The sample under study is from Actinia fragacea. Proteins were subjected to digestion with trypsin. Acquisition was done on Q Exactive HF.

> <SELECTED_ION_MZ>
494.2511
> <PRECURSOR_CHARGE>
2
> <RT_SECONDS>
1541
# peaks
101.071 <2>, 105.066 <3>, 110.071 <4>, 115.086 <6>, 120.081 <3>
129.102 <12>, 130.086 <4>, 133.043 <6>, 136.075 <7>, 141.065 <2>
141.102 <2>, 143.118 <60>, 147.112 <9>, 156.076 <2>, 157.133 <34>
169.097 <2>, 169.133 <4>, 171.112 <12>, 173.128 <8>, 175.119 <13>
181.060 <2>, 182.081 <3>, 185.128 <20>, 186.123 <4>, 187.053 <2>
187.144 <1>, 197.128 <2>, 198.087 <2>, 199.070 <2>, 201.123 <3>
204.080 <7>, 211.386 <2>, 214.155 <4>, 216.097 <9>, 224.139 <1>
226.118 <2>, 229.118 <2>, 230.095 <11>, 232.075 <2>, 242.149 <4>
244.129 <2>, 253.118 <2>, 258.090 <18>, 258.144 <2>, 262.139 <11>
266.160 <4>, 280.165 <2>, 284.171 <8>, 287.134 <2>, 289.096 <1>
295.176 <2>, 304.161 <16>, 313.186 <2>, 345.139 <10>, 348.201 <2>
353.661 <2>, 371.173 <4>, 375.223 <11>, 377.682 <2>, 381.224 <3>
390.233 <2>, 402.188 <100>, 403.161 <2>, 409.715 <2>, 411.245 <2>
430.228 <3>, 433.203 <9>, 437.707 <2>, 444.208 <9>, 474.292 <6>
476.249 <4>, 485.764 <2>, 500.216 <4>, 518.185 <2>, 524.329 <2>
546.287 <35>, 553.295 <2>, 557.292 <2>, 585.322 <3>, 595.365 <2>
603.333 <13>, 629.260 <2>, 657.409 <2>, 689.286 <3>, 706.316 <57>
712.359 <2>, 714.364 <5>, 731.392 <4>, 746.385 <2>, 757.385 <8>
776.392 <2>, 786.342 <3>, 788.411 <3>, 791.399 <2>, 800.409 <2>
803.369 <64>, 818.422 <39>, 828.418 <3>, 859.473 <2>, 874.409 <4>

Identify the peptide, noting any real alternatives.
LAPC[+57.0215]LEER
Chance of being right: 99%

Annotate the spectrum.
- C(cam) immonium, 133.04
- internal-AP-CO, 141.10
- a2, 157.13
- internal-AP, 169.10
- y1, 175.12
- b2, 185.13
- internal-PC[+57.0215]-CO, 230.10
- internal-PC[+57.0215], 258.09
- y2-NH3, 287.13
- y2, 304.16
- y5^2, 353.66
- internal-PC[+57.0215]L, 371.17
- y6^2, 402.19
- internal-C[+57.0215]LE, 403.16
- y3, 433.20
- y7^2, 437.71
- internal-PC[+57.0215]LE, 500.22
- y4, 546.29
- internal-PC[+57.0215]LEE, 629.26
- y5-NH3, 689.29
- y5, 706.32
- y6-NH3, 786.34
- y6, 803.37
- y7, 874.41